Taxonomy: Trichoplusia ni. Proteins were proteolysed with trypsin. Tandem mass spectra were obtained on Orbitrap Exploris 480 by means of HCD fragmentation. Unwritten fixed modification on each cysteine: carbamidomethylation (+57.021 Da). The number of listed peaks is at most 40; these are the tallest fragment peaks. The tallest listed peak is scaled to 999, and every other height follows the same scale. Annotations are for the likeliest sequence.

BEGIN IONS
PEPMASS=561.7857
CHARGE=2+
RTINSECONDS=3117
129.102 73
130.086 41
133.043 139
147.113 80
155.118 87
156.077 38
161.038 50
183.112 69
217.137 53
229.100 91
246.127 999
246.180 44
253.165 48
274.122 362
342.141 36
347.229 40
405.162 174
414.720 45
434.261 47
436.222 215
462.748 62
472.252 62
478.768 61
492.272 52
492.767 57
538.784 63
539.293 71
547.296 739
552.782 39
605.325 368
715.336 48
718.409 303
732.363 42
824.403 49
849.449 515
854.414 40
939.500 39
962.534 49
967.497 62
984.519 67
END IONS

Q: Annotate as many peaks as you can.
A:
246.127,a2
849.449,y8
605.325,y6
274.122,b2
718.409,y7
405.162,b3
133.043,a1
147.113,y1
129.102,y1-H2O
962.534,y9
434.261,y4
246.180,y2
130.086,y1-NH3
347.229,y3
552.782,parent-H2O++

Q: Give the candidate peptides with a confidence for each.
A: CLMIGNSTVK
Assignment confidence: 99%

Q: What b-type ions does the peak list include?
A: b2 and b3.